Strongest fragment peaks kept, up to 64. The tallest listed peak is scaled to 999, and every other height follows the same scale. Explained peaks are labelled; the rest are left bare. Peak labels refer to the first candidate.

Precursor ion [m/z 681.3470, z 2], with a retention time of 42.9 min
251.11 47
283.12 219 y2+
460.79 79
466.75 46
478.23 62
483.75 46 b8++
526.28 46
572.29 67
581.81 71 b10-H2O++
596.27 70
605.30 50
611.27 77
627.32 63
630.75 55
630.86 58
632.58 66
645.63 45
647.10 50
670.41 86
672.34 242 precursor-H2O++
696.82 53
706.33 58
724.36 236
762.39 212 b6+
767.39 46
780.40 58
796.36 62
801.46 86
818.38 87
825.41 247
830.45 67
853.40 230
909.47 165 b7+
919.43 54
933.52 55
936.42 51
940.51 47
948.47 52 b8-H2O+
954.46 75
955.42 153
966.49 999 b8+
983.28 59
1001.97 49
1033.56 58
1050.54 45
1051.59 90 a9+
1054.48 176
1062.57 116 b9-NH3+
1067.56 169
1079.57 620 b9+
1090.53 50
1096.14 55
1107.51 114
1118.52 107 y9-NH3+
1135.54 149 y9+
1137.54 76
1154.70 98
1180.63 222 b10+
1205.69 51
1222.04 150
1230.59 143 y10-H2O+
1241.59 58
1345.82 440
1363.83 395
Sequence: LLEKDYFGLTY
Reliability: almost certain, 99%
Theoretical neutral mass: 1360.6915 Da; Mass error: -8.8 ppm; Explained intensity: 42%; Bond coverage: 6 of 10; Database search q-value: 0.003; Organism: Homo sapiens; Stretches of unproven order: E3-Y6

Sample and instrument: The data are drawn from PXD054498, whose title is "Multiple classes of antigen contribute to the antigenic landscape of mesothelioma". The sample comes from Homo sapiens. Conditions of this sample: material: pleural effusion cells; clinical group: epithelioid malignant pleural mesothelioma; extract: HLA class I peptides (W6/32 immunoprecipitation). No protease was used to prepare these peptides. MS used: Bruker Daltonics timsTOF series.